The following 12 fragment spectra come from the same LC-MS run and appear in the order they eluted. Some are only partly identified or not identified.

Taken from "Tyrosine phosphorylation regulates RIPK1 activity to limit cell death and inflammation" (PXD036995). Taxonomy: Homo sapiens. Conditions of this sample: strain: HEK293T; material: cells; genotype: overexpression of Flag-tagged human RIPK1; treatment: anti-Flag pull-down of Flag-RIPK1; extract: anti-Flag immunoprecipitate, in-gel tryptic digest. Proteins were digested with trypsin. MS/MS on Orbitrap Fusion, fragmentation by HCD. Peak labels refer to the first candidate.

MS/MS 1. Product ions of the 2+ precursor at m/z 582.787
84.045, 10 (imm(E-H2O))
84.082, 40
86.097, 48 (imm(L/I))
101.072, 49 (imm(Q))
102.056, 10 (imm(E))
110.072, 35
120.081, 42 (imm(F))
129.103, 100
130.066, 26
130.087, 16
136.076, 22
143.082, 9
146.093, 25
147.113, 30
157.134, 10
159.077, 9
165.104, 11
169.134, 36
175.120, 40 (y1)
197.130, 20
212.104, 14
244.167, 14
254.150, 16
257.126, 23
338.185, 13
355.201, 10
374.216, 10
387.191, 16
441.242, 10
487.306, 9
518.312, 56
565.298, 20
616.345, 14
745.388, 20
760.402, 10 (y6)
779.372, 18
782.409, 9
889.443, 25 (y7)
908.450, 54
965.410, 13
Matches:
1. FQEEQINTR	tentative
Neutral mass: 1163.559 Da

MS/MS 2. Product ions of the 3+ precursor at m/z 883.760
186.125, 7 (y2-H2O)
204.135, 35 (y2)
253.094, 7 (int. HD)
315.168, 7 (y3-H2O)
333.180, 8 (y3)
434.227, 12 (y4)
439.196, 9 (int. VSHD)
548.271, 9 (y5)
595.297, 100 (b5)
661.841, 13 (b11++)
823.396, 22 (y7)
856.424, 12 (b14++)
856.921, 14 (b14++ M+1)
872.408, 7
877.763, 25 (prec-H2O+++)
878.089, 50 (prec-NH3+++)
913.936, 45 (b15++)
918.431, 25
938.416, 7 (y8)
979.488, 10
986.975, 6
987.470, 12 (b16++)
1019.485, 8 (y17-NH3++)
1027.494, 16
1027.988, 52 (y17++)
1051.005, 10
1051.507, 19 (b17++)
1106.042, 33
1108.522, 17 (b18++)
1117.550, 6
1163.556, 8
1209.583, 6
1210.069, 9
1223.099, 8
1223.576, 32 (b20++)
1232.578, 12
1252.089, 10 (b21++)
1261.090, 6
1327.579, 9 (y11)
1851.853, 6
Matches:
1. RVSHDPFAQQRPYEN[+0.9840]FQNTEGK	good
Intensity explained: 76%
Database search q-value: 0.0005
From protein: Receptor-interacting serine/threonine-protein kinase 1 (RIPK1, Q13546)
Organism: Homo sapiens
Neutral mass: 2648.258 Da

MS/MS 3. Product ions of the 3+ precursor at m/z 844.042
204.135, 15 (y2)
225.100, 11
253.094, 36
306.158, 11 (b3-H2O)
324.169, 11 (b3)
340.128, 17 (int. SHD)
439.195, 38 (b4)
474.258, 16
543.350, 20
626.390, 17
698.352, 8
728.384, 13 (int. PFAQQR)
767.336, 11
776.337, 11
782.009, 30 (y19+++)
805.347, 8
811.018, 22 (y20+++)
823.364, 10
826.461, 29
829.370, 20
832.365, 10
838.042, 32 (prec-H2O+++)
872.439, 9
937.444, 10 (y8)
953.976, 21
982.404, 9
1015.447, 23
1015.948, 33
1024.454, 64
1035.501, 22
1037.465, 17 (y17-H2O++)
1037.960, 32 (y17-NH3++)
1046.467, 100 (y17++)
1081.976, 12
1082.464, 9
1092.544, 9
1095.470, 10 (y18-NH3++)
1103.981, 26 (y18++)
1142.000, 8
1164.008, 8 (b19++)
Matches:
1. VSHDPFAQQRPYENFQNTEGK with a calcium ion in place of two protons (+37.947 Da); the site is not settled	tentative
Neutral mass: 2529.104 Da

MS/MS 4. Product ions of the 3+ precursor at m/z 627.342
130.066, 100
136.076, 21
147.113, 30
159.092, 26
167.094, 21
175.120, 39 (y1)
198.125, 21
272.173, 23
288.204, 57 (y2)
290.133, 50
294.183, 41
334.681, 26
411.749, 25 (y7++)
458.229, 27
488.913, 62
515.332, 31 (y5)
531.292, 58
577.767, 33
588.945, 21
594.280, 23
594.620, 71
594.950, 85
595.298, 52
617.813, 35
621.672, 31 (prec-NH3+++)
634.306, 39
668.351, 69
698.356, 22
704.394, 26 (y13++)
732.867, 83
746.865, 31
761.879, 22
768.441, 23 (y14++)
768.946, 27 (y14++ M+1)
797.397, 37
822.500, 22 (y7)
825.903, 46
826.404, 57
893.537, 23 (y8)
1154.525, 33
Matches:
1. NTEKENATVAH[+57.0215]LVGALR	fair
Neutral mass: 1879.004 Da

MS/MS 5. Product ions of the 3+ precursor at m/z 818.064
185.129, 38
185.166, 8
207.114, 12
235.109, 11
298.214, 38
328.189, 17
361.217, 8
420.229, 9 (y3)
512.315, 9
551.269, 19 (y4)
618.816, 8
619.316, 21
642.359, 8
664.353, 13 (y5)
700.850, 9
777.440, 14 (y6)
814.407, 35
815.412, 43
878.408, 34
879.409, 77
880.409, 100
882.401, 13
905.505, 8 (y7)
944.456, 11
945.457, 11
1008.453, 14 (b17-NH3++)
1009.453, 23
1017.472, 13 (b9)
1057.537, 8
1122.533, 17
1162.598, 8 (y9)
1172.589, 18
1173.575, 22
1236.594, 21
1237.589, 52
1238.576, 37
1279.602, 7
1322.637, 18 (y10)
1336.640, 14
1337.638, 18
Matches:
1. ANKEPYENAIC[+57.0215]EQQLIMC[+57.0215]IK	good
Intensity explained: 13%
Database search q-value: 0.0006
From protein: Receptor-interacting serine/threonine-protein kinase 1 (RIPK1, Q13546)
Organism: Homo sapiens
Neutral mass: 2451.170 Da

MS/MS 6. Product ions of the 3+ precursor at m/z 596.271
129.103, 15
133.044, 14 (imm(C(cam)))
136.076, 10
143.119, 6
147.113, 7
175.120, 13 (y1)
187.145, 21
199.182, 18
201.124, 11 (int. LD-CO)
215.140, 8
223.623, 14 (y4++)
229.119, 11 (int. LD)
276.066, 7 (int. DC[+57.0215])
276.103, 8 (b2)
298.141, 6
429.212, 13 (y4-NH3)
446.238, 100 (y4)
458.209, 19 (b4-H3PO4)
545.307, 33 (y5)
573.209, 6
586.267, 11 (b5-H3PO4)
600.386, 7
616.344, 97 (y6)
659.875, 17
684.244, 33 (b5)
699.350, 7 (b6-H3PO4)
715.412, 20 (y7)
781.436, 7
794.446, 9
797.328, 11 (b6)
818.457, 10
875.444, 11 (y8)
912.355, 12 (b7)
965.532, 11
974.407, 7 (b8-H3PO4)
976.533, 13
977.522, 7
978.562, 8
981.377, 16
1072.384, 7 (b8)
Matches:
1. M[+15.9949]QS[+79.9663]LQLDC[+57.0215]VAVPSSR	firm
Intensity explained: 69%
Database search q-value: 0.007
From protein: Receptor-interacting serine/threonine-protein kinase 1 (RIPK1, Q13546)
Organism: Homo sapiens
Neutral mass: 1785.791 Da

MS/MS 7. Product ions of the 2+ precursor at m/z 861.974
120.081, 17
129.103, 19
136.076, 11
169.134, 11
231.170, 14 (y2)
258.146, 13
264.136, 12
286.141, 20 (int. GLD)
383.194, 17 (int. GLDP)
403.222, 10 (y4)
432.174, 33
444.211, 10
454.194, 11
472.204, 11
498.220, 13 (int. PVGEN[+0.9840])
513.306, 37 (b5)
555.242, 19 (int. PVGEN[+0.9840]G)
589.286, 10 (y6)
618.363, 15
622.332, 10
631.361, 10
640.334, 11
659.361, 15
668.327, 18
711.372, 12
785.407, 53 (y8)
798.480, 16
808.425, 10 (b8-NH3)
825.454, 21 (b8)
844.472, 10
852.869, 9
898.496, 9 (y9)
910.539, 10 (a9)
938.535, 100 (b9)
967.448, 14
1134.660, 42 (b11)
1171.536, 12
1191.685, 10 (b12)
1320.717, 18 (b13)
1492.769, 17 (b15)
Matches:
1. KVGLDPSQLPVGEN[+0.9840]GIV	good
Intensity explained: 59%
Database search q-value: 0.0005
From protein: Methylthioribulose-1-phosphate dehydratase (APIP, Q96GX9)
Organism: Homo sapiens
Neutral mass: 1721.933 Da

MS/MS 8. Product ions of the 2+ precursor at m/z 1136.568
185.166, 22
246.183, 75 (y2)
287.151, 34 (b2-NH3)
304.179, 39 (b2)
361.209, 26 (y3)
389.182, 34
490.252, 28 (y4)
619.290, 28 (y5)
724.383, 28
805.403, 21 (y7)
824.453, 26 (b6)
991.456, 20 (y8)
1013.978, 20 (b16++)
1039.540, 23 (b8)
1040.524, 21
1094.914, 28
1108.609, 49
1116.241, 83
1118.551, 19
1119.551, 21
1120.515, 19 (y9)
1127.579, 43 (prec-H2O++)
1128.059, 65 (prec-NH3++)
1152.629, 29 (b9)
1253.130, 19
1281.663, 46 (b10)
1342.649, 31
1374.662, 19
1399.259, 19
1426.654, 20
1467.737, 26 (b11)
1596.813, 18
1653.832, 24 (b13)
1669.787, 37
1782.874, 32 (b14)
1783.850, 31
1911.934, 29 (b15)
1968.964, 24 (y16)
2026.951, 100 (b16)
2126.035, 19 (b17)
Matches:
1. FRPFYLSQLEE[+57.0215]SVEEDVK	good
Intensity explained: 61%
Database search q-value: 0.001
From protein: Receptor-interacting serine/threonine-protein kinase 1 (RIPK1, Q13546)
Organism: Homo sapiens
Neutral mass: 2271.121 Da

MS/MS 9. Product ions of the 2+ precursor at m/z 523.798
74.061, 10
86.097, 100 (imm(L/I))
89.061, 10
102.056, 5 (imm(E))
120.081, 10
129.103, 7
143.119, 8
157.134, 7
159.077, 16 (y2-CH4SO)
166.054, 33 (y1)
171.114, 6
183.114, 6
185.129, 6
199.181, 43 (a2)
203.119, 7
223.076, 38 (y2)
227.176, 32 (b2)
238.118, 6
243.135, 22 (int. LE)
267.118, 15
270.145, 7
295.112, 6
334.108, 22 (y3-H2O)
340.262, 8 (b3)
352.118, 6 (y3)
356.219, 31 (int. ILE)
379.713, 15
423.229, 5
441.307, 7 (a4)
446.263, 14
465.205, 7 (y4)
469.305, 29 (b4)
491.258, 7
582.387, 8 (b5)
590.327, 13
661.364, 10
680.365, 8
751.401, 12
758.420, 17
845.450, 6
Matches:
1. IILEIIEGM[+15.9949]	firm
Intensity explained: 65%
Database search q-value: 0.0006
From protein: Receptor-interacting serine/threonine-protein kinase 1 (RIPK1, Q13546)
Organism: Homo sapiens
Neutral mass: 1045.581 Da

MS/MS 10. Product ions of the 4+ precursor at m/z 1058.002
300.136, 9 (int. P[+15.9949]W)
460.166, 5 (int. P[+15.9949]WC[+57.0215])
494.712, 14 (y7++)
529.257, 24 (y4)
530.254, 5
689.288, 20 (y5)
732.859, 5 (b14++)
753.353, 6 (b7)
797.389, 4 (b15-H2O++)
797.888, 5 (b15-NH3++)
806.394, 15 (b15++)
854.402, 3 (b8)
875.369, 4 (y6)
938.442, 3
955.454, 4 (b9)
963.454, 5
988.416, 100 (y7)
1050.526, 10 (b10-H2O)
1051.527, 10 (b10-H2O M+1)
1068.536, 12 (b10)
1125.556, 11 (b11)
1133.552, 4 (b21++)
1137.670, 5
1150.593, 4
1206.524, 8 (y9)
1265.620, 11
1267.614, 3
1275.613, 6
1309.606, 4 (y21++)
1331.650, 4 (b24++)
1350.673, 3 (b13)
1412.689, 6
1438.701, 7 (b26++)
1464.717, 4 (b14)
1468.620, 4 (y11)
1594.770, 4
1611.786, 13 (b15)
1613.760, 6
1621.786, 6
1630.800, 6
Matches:
1. ESVNSHVTTLGPQNFPANDKEPWLVDFFAP[+15.9949]WC[+57.0215]PPC[+57.0215]R	speculative
2. ESVNSHVTTLGPQNFPANDKEPWLVDFFAPW[+15.9949]C[+57.0215]PPC[+57.0215]R	speculative
Neutral mass: 4227.979 Da

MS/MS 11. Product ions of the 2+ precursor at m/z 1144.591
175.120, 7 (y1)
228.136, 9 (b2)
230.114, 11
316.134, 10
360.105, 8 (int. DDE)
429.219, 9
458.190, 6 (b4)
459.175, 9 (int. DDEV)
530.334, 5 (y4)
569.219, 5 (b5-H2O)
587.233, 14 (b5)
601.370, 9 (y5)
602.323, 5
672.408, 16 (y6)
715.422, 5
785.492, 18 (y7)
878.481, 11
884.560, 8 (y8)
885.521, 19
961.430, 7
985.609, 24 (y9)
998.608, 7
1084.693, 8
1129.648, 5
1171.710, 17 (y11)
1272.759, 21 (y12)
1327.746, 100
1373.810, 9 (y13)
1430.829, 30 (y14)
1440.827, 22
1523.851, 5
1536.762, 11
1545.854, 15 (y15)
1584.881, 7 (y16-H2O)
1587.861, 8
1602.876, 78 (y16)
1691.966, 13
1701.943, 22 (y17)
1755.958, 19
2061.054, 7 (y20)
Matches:
1. VQDDEVGDGTTSVTVLAAELLR	good
Intensity explained: 55%
Neutral mass: 2287.167 Da

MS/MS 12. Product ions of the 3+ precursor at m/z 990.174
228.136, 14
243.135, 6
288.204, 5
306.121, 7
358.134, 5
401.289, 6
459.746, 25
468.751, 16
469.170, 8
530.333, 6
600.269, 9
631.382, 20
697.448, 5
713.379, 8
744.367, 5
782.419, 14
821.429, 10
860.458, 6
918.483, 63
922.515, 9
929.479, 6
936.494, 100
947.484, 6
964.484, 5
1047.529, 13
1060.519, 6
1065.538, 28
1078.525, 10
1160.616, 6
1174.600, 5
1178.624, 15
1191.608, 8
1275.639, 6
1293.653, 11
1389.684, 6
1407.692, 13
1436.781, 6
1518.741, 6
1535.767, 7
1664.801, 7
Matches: no peptide assigned
Neutral mass: 2967.500 Da